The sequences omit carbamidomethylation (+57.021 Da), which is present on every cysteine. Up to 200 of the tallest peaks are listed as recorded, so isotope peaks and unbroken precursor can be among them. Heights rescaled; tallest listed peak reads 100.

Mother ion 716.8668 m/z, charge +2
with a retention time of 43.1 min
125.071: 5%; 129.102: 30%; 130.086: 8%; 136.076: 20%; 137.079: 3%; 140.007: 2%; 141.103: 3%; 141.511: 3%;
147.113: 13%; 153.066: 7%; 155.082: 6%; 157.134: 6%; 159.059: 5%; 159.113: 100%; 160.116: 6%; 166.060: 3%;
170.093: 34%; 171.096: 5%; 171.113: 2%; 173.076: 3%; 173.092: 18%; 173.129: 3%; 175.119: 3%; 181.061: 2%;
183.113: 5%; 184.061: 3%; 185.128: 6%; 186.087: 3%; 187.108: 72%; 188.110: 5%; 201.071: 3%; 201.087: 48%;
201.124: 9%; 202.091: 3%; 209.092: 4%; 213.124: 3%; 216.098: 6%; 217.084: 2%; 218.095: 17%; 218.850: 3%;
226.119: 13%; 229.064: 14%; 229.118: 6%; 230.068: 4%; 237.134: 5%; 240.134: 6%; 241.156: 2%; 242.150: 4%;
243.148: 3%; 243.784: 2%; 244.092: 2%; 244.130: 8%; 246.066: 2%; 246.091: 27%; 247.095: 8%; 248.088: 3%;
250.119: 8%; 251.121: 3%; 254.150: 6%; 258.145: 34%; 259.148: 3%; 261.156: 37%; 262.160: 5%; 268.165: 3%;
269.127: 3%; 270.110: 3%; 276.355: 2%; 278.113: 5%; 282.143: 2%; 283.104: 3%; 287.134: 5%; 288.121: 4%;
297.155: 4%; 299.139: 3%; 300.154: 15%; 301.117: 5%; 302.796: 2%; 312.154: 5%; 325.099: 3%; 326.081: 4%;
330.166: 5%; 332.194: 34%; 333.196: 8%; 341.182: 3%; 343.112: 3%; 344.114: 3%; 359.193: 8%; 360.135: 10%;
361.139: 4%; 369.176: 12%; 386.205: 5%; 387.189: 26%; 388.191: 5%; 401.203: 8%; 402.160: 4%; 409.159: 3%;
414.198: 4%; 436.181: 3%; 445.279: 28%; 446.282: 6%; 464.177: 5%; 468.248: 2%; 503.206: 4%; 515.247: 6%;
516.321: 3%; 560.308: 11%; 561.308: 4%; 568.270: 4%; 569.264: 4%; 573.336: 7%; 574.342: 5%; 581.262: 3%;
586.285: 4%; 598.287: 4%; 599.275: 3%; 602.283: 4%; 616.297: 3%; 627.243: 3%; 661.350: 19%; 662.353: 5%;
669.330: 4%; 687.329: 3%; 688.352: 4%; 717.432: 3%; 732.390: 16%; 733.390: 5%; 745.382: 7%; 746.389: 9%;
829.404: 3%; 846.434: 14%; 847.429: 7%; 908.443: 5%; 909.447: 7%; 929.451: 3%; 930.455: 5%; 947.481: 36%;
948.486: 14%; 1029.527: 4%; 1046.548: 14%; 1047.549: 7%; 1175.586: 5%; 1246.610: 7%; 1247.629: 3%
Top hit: SVAEVTNATDLANK
Reliability: confident
Mods: none; Monoisotopic mass: 1431.7205 Da; Intensity explained: 66%; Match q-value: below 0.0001; Source protein: Alanine--tRNA ligase (alaS, B4EUV7); Protein positions: 266-279; Observed mass: 1431.719 Da; Order not shown by the fragments: S1-V2
Ions assigned:
159.113	a2
187.108	b2
201.087	AE internal
261.156	y2
947.481	y9
258.145	b3
332.194	y3
129.102	y1-H2O
445.279	y4
387.189	b4
661.350	y6
173.092	AT internal
732.390	y7
300.154	VAE internal
846.434	y8
1046.548	y10
948.486	y9 13C
147.113	y1
369.176	b4-H2O
560.308	y5
201.124	VT internal
130.086	y1-NH3
244.130	y2-NH3
333.196	y3 13C
401.203	AEVT internal
359.193	a4
1047.549	y10 13C
446.282	y4 13C
229.118	EV internal
157.134	LA-CO internal
160.116	a2 13C
240.134	b3-H2O
185.128	LA internal
216.098	TN internal
155.082	AT-H2O internal
287.134	TNA internal
1175.586	y11
330.166	EVT internal
262.160	y2 13C
386.205	VTNA internal
388.191	b4 13C
733.390	y7 13C
312.154	EVT-H2O internal
662.353	y6 13C
188.110	b2 13C
183.113	VT-H2O internal
930.455	y9-NH3
1029.527	y10-NH3
414.198	DLAN internal
561.308	y5 13C
402.160	NATD internal
288.121	ATD internal
186.087	NA internal
173.129	VT-CO internal
270.110	ATD-H2O internal
202.091	AE internal 13C
259.148	b3 13C
829.404	y8-NH3
269.127	TNA-H2O internal
217.084	TD internal
468.248	b5-H2O
282.143	VAE-H2O internal
171.113	VA internal

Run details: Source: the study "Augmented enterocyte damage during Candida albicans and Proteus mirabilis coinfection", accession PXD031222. Species in the dataset: Candida albicans and Proteus mirabilis HI4320. Conditions of this sample: strain: HI4320; medium: KBM cell culture medium; treatment: none (unconditioned medium); time: 5 h. The proteins had been digested by trypsin. Instrument | Q Exactive HF.